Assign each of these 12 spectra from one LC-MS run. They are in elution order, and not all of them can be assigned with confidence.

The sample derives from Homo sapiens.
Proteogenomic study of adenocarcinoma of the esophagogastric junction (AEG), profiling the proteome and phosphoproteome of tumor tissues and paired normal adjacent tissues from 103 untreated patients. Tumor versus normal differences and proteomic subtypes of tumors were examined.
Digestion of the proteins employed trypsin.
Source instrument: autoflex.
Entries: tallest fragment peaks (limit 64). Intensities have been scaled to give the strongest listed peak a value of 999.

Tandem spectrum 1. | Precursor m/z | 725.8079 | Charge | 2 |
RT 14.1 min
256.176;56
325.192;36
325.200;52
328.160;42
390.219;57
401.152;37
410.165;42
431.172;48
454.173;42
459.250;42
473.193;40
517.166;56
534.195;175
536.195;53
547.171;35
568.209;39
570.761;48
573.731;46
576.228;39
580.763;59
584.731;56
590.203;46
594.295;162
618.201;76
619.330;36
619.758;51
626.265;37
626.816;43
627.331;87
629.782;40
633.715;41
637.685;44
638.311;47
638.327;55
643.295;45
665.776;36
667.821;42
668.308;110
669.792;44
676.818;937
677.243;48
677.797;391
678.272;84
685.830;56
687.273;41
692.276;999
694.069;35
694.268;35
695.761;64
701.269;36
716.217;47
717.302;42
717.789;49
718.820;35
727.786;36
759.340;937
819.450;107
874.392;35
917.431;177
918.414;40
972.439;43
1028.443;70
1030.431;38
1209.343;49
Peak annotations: y5 (534.195), y7 +PK (759.340), y10 +GPD (1028.443), b2 +RV (256.176), b6 (692.276), b8 +PK (917.431), y5-NH3 (517.166), b3-H3PO4 (325.200), b6-H3PO4 (594.295), b8-H3PO4 (819.450), b11-H2O^2 (570.761), precursor-H3PO4^2 (676.818), precursor-NH3^2 (717.302)
Possible sequences:
  RVS[Phospho]GPDPKPGSNC[Carbamidomethyl] 60%

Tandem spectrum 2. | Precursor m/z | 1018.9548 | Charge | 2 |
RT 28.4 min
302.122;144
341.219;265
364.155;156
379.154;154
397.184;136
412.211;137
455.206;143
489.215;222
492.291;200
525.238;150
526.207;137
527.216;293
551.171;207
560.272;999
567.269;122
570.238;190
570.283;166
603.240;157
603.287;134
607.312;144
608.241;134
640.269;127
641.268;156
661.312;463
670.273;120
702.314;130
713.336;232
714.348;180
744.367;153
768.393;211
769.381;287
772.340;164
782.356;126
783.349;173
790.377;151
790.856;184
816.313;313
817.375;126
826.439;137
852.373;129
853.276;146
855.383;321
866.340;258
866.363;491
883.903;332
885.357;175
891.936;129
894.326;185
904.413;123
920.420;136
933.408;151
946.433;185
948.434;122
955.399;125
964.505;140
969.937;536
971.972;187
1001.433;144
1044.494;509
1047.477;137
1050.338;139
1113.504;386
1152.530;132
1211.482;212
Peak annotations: y5 (560.272), y6 +T (661.312), y10 (1044.494), y11 +S[Phospho] (1211.482), b3 +LVQ (341.219), b6 +EEN (713.336), b7 +L (826.439), y7-NH3 (772.340), y11-H3PO4 (1113.504)
Possible sequences:
  LVQEENLS[Phospho]PGTQTPSNDK 85%
PTMs: phosphorylation on S8 | Species: Homo sapiens

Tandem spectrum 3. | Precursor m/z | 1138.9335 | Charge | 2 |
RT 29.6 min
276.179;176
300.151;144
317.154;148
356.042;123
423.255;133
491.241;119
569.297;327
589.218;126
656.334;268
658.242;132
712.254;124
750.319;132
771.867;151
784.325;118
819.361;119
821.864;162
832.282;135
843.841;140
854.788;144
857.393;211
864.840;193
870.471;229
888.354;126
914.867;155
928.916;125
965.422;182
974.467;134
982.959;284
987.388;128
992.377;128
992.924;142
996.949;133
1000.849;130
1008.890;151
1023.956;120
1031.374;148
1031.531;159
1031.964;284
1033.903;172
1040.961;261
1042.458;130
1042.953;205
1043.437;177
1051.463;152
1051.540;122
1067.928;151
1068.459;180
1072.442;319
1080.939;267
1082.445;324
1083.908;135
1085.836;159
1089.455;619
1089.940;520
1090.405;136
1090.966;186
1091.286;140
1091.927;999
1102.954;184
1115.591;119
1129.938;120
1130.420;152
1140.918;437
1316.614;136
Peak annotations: y5 (569.297), y6 +S (656.334), y8 +TL (870.471), precursor-H3PO4^2 (1089.940), precursor-H2O^2 (1129.938), precursor-NH3^2 (1130.420)
Possible sequences:
  S[Phospho]IQGSSTSSS[Phospho]ASS[Phospho]TLSHGEVK 15%
  S[Phospho]IQGSSTSS[Phospho]SASS[Phospho]TLSHGEVK 10%
  S[Phospho]IQGSSTSSS[Phospho]AS[Phospho]STLSHGEVK 5%
Same sequence; the site is what is uncertain.

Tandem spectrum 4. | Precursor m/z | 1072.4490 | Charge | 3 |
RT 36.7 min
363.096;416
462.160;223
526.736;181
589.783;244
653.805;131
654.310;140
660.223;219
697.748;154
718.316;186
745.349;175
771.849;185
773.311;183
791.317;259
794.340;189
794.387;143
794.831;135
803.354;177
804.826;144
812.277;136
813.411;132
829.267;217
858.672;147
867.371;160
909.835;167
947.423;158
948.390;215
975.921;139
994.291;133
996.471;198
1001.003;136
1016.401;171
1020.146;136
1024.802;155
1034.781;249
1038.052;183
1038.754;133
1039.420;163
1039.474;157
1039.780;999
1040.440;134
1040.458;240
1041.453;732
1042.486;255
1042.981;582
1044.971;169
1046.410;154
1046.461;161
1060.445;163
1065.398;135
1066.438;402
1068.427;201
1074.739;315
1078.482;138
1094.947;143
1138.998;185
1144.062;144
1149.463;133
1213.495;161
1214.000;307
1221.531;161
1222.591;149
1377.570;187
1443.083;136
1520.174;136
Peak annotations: y10^2 (653.805), b3 +C[Carbamidomethyl]SD (363.096), b4 +V (462.160), b7 +SEL (791.317), b20^2 (1149.463), b6-H2O (660.223), b7-H2O (773.311), precursor-H3PO4^3 (1039.474), precursor-NH3^3 (1066.438), y10^2 M+1 (654.310)
Possible sequences:
  C[Carbamidomethyl]SDVSELSSS[Phospho]PPGPYHQEPYVC[Carbamidomethyl]KPEER picked at isotope +1 15%
  C[Carbamidomethyl]SDVSELSSSPPGPY[Phospho]HQEPYVC[Carbamidomethyl]KPEER picked at isotope +1 5%
  C[Carbamidomethyl]SDVSELSSSPPGPYHQEPY[Phospho]VC[Carbamidomethyl]KPEER picked at isotope +1 5%
  C[Carbamidomethyl]SDVSELSS[Phospho]SPPGPYHQEPYVC[Carbamidomethyl]KPEER picked at isotope +1 5%
Same sequence; the site is what is uncertain.

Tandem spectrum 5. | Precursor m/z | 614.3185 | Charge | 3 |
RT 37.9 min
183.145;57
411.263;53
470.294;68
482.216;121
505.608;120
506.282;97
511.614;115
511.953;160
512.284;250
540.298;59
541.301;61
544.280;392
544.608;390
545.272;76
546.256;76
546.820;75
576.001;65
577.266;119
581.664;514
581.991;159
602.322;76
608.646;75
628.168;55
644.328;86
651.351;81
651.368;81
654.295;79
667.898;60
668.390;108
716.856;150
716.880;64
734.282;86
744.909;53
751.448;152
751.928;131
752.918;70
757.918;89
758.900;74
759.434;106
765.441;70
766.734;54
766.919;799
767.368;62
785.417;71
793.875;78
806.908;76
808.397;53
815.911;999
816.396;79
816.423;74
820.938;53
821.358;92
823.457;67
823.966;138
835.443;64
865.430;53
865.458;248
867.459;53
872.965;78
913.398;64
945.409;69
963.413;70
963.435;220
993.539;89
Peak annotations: y5 (654.295), y8 +PPD (963.435), y8^2 (482.216), y9^2 +K (546.256), y12^2 +LEV (716.856), y14^2 +PT (815.911), y14^3 (544.280), b6 (651.368), y8-H3PO4 (865.458), y8-H2O (945.409), y9-H3PO4 (993.539), y14-H3PO4^2 (766.919), y14-H2O^2 (806.908), y15-H3PO4^2 (823.457), precursor-H3PO4^3 (581.664), precursor-NH3^3 (608.646), internal LEVK (470.294), internal PTLEV (540.298)
Possible sequences:
  PLPTLEVKPPDRPSS[Phospho]K 50%
  PLPTLEVKPPDRPS[Phospho]SK 40%
Same sequence; the site is what is uncertain.
Species: Homo sapiens

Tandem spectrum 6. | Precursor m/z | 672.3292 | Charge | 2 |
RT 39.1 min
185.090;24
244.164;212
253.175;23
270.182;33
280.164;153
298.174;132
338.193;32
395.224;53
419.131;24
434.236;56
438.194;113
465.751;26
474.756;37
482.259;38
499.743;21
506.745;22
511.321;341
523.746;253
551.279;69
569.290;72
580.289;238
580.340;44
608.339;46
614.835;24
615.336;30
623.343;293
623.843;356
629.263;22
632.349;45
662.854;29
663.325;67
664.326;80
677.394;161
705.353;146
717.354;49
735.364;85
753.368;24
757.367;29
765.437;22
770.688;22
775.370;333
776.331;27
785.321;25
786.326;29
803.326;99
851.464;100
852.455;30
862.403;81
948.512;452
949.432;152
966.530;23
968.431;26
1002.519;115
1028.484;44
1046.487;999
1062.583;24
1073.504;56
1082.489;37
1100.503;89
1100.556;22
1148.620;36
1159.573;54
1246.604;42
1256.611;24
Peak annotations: y2 +PK (244.164), y5 +PGL (511.321), y7 +PS[Phospho] (775.370), y8 +S (862.403), y9 +S (949.432), y10 +P (1046.487), y10^2 (523.746), y11 +L (1159.573), y11^2 (580.289), y12 +S (1246.604), b2 +PS (185.090), b3 +L (298.174), b4 +P (395.224), b5 +S (482.259), b6 +S (569.290), b11 (1100.503), y6-H3PO4 (580.340), y7-H3PO4 (677.394), y7-H2O (757.367), y9-H3PO4 (851.464), y10-H3PO4 (948.512), y10-H2O (1028.484), y10-H3PO4^2 (474.756), y12-H3PO4 (1148.620), b3-H2O (280.164), b6-H2O (551.279), b8-H3PO4 (735.364), b11-H3PO4 (1002.519), b11-H2O (1082.489), a3 (270.182), precursor-H3PO4^2 (623.343), precursor-H2O^2 (663.325), internal PS[Phospho]PG (419.131), internal PS[Phospho]PGLP (629.263), precursor-H3PO4^2 M+1 (623.843)
Possible sequences:
  PSLPSSPS[Phospho]PGLPK 99%
PTMs: phosphorylation on S8 | Species: Homo sapiens

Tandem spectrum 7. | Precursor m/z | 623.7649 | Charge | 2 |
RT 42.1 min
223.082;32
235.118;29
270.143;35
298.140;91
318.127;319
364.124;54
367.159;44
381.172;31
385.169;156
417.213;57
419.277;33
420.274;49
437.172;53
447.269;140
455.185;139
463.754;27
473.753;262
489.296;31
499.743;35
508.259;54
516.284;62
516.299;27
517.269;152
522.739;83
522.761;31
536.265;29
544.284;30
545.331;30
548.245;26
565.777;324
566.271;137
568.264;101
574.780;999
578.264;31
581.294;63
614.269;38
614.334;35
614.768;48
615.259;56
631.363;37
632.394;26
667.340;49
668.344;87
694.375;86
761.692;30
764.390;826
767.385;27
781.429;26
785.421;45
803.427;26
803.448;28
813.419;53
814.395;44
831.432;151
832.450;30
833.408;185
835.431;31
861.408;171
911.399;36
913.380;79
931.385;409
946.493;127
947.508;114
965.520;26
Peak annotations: y3 +PSD (318.127), y4 +H (455.185), y5 +L (568.264), y6 +V (667.340), y7 +P (764.390), y8 +S[Phospho] (931.385), y9^2 +L (522.739), y4-H2O (437.172), y8-H3PO4 (833.408), y8-H2O (913.380), y8-H3PO4^2 (417.213), y9-H3PO4 (946.493), y9-H3PO4^2 (473.753), y10-H3PO4^2 (517.269), b3-H2O (298.140), b4-H3PO4 (385.169), b6-H3PO4 (581.294), b7-H3PO4 (694.375), b8-H3PO4 (831.432), b8-H2O (911.399), b10-H3PO4^2 (508.259), b10-H2O^2 (548.245), precursor-H3PO4^2 (574.780), precursor-H2O^2 (614.768), precursor-NH3^2 (615.259), internal HP (235.118), internal S[Phospho]PV (364.124), internal PVLH (447.269)
Possible sequences:
  DSLS[Phospho]PVLHPSD 99%
PTMs: phosphorylation on S4 | Species: Homo sapiens

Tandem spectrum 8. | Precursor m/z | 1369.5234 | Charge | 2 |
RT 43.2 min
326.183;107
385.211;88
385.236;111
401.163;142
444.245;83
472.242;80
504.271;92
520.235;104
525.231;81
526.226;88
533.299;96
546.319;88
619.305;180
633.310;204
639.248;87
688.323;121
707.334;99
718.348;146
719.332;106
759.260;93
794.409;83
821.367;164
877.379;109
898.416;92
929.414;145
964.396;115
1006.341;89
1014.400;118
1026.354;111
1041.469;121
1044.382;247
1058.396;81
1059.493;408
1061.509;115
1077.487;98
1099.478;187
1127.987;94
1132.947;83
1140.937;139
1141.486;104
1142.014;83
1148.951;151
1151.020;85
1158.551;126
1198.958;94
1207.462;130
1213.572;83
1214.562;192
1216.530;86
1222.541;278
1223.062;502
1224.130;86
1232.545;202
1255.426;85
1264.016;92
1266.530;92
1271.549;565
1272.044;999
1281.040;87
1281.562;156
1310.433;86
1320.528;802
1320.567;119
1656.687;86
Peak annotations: y4 (504.271), y5 +E (633.310), y7 +ED (877.379), y8 +S[Phospho] (1044.382), b4 (472.242), b5 +F (619.305), b8 +S[Phospho]DL (1014.400), b10 +S[Phospho]E (1310.433), y8-H2O (1026.354), y9-H3PO4 (1059.493), y10-H3PO4 (1158.551), b6-H3PO4 (688.323), precursor-H3PO4^2 (1320.528), internal EGDV (401.163), internal KDEF (520.235)
Possible sequences:
  VKDEFS[Phospho]DLS[Phospho]EGDVLS[Phospho]EDENDKK 80%

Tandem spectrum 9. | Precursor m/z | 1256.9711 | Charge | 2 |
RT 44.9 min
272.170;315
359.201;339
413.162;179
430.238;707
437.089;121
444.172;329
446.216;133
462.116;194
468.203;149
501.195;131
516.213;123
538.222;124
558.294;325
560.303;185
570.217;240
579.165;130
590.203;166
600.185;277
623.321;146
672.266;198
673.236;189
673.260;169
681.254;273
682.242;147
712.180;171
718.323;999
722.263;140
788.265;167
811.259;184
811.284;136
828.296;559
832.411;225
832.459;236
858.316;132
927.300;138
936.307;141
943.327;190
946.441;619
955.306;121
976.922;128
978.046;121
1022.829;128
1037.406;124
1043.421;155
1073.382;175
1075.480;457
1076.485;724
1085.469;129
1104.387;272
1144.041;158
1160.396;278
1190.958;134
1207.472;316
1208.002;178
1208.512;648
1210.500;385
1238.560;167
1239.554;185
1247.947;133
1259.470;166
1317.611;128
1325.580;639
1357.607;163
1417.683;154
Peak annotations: y2 +PR (272.170), y3 +S (359.201), y4 +A (430.238), y5 +Q (558.294), y6 +C[Carbamidomethyl] (718.323), y8 +DL (946.441), y9 +E (1075.480), y10 +Y (1238.560), y11 +S (1325.580), b4 (444.172), b5 +G (501.195), y18-H3PO4^2 (1043.421), b6-H3PO4 (570.217), b8-H3PO4 (828.296), b9-H3PO4 (943.327), precursor-H3PO4^2 (1208.002), precursor-H2O^2 (1247.947), y10 M+1 (1239.554)
Possible sequences:
  VDDNGS[Phospho]EEDFSYEDLC[Carbamidomethyl]QASPR 98%
PTMs: phosphorylation on S6 and carbamidomethylation on C16 | Species: Homo sapiens

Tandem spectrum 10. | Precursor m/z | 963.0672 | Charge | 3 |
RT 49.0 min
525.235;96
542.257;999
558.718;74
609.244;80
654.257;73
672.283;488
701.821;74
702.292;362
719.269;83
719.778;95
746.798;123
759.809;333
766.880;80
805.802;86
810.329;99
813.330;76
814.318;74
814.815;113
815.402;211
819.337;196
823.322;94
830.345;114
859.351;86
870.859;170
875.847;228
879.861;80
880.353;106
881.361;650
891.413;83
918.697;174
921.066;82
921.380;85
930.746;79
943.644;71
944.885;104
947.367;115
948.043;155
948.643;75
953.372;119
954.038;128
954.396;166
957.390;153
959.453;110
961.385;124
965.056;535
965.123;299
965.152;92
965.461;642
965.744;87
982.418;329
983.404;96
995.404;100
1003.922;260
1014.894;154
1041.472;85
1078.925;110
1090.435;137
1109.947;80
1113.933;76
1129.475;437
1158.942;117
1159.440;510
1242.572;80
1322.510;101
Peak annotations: y7 (881.361), y8 +T (982.418), y9 +F (1129.475), y10 +I (1242.572), b16^2 (823.322), b17^2 +I (879.861), b19^2 +FT (1003.922), b10-H3PO4 (1041.472), b16-H2O^2 (814.318), b17-H2O^2 (870.859), precursor-NH3^3 (957.390), b16-H2O^2 M+1 (814.815)
Possible sequences:
  SFS[Phospho]PTDHSLSTSSGSSIFTPEYDDSR 15%
  S[Phospho]FSPTDHSLSTSSGSSIFTPEYDDSR 10%
  SFSPTDHSLS[Phospho]TSSGSSIFTPEYDDSR 10%
Same sequence; the site is what is uncertain.

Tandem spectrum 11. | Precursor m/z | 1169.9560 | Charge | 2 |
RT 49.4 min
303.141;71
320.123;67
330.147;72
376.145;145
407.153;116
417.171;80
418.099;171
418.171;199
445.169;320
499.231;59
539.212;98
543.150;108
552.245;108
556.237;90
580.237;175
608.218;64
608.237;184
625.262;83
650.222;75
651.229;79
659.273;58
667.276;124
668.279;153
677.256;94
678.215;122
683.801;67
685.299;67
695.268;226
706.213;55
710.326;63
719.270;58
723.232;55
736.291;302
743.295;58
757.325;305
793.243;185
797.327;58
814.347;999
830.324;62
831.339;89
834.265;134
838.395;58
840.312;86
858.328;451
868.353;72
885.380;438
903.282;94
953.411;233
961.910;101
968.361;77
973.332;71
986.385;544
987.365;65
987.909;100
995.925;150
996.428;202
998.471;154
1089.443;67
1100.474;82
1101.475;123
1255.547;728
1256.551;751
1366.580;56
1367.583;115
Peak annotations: y2 +FH (303.141), y3 +D (418.171), y6 +PNQ (757.325), y7 +G (814.347), y8 +A (885.380), y9 +L (998.471), y11 +PC[Carbamidomethyl] (1255.547), b3 +SYS[Phospho] (418.099), b5 +PY (678.215), b6 +D (793.243), y7-NH3 (797.327), y8-NH3 (868.353), y12-NH3 (1366.580), y12-NH3^2 (683.801), y17-H3PO4^2 (995.925), b3-H3PO4 (320.123), b4-H3PO4 (417.171), b5-H3PO4 (580.237), b6-H3PO4 (695.268), b7-H3PO4 (858.328), b8-H3PO4 (986.385), a5 (650.222), internal DYQ (407.153), internal QPC[Carbamidomethyl]L (499.231), internal PYDY (539.212), internal S[Phospho]PYD (543.150), y17-H3PO4^2 M+1 (996.428), y11 M+1 (1256.551)
Possible sequences:
  SYS[Phospho]PYDYQPC[Carbamidomethyl]LAGPNQDFH 90%
  S[Phospho]YSPYDYQPC[Carbamidomethyl]LAGPNQDFH 5%
Same sequence; the site is what is uncertain.
PTMs: phosphorylation on S3 and carbamidomethylation on C10 | Species: Homo sapiens

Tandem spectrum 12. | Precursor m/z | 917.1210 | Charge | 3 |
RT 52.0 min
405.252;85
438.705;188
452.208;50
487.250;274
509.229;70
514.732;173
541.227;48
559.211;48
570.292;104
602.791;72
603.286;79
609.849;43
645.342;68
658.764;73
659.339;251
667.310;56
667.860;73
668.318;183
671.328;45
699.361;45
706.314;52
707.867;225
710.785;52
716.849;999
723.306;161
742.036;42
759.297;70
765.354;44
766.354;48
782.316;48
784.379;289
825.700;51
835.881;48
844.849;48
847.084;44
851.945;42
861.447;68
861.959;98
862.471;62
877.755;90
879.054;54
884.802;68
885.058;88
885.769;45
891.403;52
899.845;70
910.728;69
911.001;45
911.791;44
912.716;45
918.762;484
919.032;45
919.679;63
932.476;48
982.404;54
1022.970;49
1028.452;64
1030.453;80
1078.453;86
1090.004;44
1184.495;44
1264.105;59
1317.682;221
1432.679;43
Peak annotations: y6 (570.292), y10 (1028.452), y10^2 (514.732), y13^2 +PPL (668.318), y14 +P (1432.679), y14^2 (716.849), b12^2 (602.791), b13 +L (1317.682), b13^2 (659.339), b14^2 +P (707.867), b17^2 +PPL (861.447), y14-H3PO4^2 (667.860), b14-NH3^2 (699.361)
Possible sequences:
  PEERPGAEGAPLLPPPLPPPS[Phospho]PPGSGR 55%